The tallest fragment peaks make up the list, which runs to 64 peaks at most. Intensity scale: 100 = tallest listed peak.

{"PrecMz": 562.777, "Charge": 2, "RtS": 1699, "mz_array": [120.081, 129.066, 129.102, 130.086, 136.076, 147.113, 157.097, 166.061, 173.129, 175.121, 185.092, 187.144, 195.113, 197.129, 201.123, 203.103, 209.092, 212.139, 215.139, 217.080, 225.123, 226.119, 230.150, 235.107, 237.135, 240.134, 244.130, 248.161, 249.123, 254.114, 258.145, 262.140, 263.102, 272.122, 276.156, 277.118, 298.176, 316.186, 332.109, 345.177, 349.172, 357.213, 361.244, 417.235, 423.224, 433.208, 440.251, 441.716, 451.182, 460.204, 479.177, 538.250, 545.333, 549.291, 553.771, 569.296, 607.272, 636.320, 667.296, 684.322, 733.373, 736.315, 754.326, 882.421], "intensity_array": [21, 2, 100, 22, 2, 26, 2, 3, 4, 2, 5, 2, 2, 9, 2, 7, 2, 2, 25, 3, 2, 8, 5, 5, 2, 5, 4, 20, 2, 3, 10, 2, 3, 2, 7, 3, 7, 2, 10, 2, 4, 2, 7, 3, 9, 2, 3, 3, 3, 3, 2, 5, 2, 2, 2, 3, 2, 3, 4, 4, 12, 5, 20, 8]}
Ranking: {"ELKSEDFEK": "near certain"}
Calculated mass: 1123.5397 Da; Backbone bonds with an ion: 7 of 8; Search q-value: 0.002; Protein: Histidine--tRNA ligase (hisS, P60920); Observed mass: 1123.539 Da
Identified fragments: 129.102 y1-H2O, 147.113 y1, 215.139 a2, 130.086 y1-NH3, 120.081 imm F, 754.326 y6, 332.109 internal-SED, 258.145 y2-H2O, 423.224 y3, 882.421 y7, 276.156 y2, 538.250 y4, 736.315 y6-H2O, 684.322 b6-H2O, 667.296 y5, 460.204 internal-KSED, 441.716 y7(2+), 440.251 b4-H2O, 569.296 b5-H2O, 479.177 internal-SEDF, 345.177 internal-KSE, 225.123 b2-H2O, 553.771 prec-H2O(2+)

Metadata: Species: Treponema denticola ATCC 35405. Experimental condition: strain: ATCC 35405. Protease used: trypsin. The measurements used Q Exactive as the mass spectrometer and HCD for fragmentation.